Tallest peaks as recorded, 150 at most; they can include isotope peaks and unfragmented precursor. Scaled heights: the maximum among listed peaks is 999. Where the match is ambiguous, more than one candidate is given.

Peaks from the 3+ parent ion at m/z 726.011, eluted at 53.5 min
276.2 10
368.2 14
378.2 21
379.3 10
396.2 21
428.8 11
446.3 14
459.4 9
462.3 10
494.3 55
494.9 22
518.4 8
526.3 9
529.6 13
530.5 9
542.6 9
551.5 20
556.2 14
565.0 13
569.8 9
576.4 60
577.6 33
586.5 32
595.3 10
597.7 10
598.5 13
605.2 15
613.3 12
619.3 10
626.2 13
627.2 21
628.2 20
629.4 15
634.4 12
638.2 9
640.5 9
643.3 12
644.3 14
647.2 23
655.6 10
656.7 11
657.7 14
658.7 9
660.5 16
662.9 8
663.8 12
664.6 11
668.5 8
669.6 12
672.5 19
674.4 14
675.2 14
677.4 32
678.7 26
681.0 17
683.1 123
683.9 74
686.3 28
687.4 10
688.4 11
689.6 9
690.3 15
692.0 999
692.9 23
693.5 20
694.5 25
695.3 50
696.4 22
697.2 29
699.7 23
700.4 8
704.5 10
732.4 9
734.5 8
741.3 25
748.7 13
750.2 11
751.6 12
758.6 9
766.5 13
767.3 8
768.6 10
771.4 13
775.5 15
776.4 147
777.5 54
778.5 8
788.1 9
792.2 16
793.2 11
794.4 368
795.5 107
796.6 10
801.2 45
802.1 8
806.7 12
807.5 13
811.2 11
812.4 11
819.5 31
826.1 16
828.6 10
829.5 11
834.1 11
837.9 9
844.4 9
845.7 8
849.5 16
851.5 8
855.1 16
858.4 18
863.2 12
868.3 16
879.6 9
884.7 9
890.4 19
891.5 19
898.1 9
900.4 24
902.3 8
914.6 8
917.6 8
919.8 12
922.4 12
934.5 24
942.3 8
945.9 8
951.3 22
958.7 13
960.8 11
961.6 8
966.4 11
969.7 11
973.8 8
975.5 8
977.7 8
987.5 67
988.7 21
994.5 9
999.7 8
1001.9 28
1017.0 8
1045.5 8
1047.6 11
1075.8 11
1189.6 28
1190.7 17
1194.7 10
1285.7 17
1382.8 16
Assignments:
| m/z | ion |
|---|---|
| 576.4 | y4+ |
| 987.5 | y7+ +PWQ |
| 494.3 | y7++ |
| 551.5 | y8++ +N |
| 692.0 | y11++ +PPS |
| 741.3 | y12++ +V |
| 695.3 | b6+ |
| 794.4 | b7+ +V |
| 494.9 | b9++ +PP |
| 1189.6 | b11+ +SN |
| 801.2 | b14++ +PWQ |
| 686.3 | y5-H2O+ |
| 683.1 | y11-H2O++ |
| 677.4 | b6-H2O+ |
| 776.4 | b7-H2O+ |
| 687.4 | y5-H2O+ iso1 |
| 696.4 | b6+ iso1 |
| 777.5 | b7-H2O+ iso1 |
| 795.5 | b7+ iso1 |
| 1190.7 | b11+ iso1 |
Rank 1: HTPETEVPPSNPWQNWTR
Certainty: 0.99
PTMs: none | Formula: C97H138N28O30 | Calculated mass: 2175.0134 Da | Share of listed intensity explained: 56% | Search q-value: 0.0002

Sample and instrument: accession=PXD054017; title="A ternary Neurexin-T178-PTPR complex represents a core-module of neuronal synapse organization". The study's record names Mus musculus and Rattus norvegicus. The sample: material: brain membrane fraction; treatment: affinity purification with anti-NRX1A; method: Orbitrap Elite, CID top10. Proteolysis was carried out with trypsin. For these spectra the fragmentation method was CID. Fragment m/z values are accurate only to about 0.5.